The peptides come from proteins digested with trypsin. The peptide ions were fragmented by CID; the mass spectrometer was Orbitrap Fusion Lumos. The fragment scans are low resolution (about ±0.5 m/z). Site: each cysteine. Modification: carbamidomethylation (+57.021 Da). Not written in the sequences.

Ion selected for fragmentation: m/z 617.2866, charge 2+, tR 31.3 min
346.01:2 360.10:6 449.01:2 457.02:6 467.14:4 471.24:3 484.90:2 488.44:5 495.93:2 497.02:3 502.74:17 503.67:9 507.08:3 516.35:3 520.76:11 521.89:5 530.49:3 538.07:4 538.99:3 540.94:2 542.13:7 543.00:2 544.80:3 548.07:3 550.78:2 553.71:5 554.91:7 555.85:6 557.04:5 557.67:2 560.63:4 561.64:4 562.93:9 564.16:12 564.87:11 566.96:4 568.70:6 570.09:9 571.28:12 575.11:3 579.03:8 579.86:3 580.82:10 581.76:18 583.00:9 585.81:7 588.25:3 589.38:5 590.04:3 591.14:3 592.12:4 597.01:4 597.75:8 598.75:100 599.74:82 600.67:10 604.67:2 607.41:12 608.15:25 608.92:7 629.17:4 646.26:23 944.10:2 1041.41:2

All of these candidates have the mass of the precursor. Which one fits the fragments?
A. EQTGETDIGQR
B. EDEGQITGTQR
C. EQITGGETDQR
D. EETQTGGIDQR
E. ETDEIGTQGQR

ETDEIGTQGQR, candidate E.

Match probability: 99%
Peaks accounted for: 346.01 -> b3, 360.10 -> y3, 471.24 -> y4-NH3, 488.44 -> y4, 502.74 -> y9(2+), 570.09 -> b5-H2O, 571.28 -> y5-H2O, 588.25 -> b5, 589.38 -> y5, 608.15 -> precursor-H2O(2+), 646.26 -> y6, 1041.41 -> b10-H2O